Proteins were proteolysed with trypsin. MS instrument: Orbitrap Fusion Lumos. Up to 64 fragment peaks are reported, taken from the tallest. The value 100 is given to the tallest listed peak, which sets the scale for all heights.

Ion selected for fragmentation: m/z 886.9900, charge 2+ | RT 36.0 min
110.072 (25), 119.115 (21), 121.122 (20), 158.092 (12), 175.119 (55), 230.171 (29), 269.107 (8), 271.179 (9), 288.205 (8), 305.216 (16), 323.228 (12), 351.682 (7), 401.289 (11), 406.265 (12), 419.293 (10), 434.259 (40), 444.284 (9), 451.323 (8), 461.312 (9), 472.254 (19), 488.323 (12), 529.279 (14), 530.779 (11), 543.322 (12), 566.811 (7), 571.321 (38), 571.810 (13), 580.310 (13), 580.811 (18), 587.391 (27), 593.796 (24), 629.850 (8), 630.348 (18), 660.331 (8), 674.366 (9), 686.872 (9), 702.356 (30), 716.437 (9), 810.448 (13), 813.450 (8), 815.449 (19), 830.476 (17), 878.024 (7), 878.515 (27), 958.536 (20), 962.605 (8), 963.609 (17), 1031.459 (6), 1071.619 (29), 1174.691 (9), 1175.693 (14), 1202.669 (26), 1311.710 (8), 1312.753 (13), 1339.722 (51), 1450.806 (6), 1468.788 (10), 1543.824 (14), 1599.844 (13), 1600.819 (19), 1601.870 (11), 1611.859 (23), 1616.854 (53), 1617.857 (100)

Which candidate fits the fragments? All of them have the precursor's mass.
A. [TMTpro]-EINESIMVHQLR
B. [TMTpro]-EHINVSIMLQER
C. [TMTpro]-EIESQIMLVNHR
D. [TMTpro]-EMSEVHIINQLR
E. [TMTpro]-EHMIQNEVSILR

[TMTpro]-EHMIQNEVSILR, listed as E.

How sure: 99%
Peak assignments:
y1: 175.119
y2: 288.205
y3: 401.289
y4: 488.323
y5: 587.391
y6: 716.437
y7: 830.476
y8: 958.536
y9: 1071.619
y10: 1202.669
y11: 1339.722
b1: 434.259
b2: 571.321
b3: 702.356
b4: 815.449
b6 2+: 529.279
b7 2+: 593.796
y1-NH3: 158.092
y2-NH3: 271.179
y7-NH3: 813.450
a1: 406.265
a2: 543.322
a3: 674.366
internal-HM: 269.107
imm(H): 110.072
whole tag: 305.216